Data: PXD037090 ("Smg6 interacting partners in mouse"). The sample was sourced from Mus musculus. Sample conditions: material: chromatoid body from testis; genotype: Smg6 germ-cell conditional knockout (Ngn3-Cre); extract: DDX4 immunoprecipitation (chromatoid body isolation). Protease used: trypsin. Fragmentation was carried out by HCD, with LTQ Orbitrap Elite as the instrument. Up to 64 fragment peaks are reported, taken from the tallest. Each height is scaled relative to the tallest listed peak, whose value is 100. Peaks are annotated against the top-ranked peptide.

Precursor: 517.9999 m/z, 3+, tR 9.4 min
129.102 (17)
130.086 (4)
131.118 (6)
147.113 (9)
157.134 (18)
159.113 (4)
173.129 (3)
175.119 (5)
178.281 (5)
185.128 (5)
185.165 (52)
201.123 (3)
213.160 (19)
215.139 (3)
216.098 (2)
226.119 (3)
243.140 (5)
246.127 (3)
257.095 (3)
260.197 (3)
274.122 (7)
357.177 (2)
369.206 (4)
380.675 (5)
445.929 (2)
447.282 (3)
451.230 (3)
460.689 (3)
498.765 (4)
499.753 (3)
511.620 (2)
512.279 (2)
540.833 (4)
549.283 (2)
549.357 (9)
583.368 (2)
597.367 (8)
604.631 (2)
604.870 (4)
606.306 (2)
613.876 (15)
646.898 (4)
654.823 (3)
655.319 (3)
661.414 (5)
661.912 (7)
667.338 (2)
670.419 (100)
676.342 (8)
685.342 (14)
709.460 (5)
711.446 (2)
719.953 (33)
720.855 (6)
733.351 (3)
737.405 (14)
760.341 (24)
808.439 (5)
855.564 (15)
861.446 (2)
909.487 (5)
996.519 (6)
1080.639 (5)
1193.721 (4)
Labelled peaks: y1 147.11, y2 260.20, y7 855.56, y9(2+) 549.36, y10(2+) 613.88, y11(2+) 670.42, y11(3+) 447.28, y12(2+) 719.95, b2 213.16, b11(2+) 646.90, y1-H2O 129.10, y1-NH3 130.09, y10-H2O(2+) 604.87, y11-H2O(2+) 661.41, y11-NH3(2+) 661.91, y12-NH3(2+) 711.45, a2 185.17, int IEN 357.18, int PKKELI 709.46
Likeliest peptide: IVIENKPKKELIK - firm
Precursor error: +1.2 ppm
Bonds covered: 7 of 12
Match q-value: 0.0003
Protein match: DNA topoisomerase 2-alpha (Top2a, Q01320)
Position in protein: 1062-1074
Organism: Mus musculus
Measured neutral mass: 1550.978 Da
Residues the ladder does not order: N5-K6, P7-L11